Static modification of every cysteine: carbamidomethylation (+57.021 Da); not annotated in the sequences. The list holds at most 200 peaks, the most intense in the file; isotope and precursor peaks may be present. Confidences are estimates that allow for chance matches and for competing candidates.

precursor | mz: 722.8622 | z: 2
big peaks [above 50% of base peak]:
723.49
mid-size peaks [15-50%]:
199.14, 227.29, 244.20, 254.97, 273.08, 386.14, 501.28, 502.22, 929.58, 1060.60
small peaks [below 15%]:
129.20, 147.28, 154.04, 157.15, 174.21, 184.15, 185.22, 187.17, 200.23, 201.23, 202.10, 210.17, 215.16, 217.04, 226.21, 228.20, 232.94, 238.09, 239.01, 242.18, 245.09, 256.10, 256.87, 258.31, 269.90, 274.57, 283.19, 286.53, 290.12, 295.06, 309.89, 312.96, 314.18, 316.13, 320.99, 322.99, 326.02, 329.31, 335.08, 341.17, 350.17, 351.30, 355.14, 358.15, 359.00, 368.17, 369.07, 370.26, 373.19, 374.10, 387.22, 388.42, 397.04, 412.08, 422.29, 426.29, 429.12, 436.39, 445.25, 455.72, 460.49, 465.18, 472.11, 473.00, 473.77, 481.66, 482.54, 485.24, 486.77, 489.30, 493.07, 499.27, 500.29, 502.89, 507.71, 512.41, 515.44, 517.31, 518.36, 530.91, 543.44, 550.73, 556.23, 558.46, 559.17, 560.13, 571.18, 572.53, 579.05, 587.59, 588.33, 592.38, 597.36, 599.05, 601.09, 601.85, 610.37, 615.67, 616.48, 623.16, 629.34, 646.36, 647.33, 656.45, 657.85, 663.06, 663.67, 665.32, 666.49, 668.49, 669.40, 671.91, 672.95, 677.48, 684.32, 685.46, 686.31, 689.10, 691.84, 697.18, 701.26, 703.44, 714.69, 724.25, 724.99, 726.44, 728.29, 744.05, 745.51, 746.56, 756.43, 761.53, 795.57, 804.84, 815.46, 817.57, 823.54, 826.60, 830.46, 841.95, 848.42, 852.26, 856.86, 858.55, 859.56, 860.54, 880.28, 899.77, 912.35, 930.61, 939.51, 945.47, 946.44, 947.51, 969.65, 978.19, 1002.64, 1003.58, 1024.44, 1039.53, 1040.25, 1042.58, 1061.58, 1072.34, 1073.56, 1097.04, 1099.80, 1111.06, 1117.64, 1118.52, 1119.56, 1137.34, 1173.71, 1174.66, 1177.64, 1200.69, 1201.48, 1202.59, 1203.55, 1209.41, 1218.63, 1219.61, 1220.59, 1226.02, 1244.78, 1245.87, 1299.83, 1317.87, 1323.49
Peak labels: y1 at 147.28 | y4 at 517.31 | y5 at 646.36 | y6 at 761.53 | y7 at 848.42 | y8 at 945.47 | y9 at 1002.64 | y9^2 at 502.22 | y10 at 1117.64 | y11 at 1218.63 | b2 at 227.29 | b5 at 500.29 | b6 at 597.36 | b7 at 684.32 | y1-H2O at 129.20 | y2-NH3 at 258.31 | y7-H2O at 830.46 | b10-H2O at 1039.53 | a2 at 199.14 | b7-H2O or y12^2 at 666.49 | y4+i at 518.36 | b7+i at 685.46 | y8+i at 946.44 | y9+i at 1003.58 | y10+i at 1118.52
Potential peptides:
  LITDGPSDEELQK | 0.99
Modified residues: none
Elemental formula: C61H101N15O25
Precursor error: +0.4 ppm
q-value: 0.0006
Measured neutral mass: 1443.710 Da
Residues the ladder does not order: E10-Q12

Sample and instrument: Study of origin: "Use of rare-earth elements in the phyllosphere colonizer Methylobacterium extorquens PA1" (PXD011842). The sample derives from Methylorubrum extorquens PA1. Conditions of this sample: strain: PA1; material: bacterial cells. Proteins were proteolysed with trypsin. Instrument used: Orbitrap Fusion. Fragmentation used: HCD. Expect fragment mass errors of up to 0.5 m/z.